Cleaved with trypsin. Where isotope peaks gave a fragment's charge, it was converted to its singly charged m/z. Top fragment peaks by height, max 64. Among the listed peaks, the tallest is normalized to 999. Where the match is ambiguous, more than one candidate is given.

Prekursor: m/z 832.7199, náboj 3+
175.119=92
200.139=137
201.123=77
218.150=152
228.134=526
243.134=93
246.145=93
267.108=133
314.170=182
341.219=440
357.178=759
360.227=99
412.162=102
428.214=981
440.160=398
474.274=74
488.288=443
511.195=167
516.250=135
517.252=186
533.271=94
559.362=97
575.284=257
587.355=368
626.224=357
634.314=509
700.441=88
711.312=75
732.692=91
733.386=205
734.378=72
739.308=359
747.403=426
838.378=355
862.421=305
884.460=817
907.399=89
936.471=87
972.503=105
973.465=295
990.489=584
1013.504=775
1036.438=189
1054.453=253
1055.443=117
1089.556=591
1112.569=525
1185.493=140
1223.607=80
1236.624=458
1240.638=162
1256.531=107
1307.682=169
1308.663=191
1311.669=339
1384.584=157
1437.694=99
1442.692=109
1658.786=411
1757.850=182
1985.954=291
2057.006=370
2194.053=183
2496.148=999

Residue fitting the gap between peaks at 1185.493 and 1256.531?
A gap of 71.038 fits alanine (A), residue mass 71.037.

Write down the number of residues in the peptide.
21 residues long.

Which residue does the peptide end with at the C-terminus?
R (arginine).

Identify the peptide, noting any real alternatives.
[Acetyl]-MEHSDLVAEMAQVEHLTTQER (high, 99%)

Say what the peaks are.
m/z 175.119: y(1)
m/z 533.271: y(4)
m/z 634.314: y(5)
m/z 747.403: y(6)
m/z 884.460: y(7)
m/z 1013.504: y(8)
m/z 1112.569: y(9)
m/z 1240.638: y(10)
m/z 1311.669: y(11)
m/z 1442.692: y(12)
m/z 2057.006: y(18)
m/z 2194.053: y(19)
m/z 440.160: b(3)
m/z 1054.453: b(9)
m/z 1185.493: b(10)
m/z 1256.531: b(11)
m/z 1384.584: b(12)
m/z 516.250: y(4)-NH3
m/z 1223.607: y(10)-NH3
m/z 862.421: y(15)-H2O++
m/z 907.399: b(8)-H2O
m/z 1036.438: b(9)-H2O
m/z 412.162: a(3)
m/z 2496.148: parent
m/z 357.178: int(QVE)
m/z 428.214: int(AQVE)

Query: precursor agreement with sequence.
Calculated m/z 832.7213 implies an error of -1.7 ppm.

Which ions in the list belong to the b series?
b3, b9, b10, b11 and b12.

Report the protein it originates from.
SFRICE_004103 (SFRICE_004103, A0A2H1VLD4, Spodoptera frugiperda), residues 1 to 21 (shared; other genes: 1).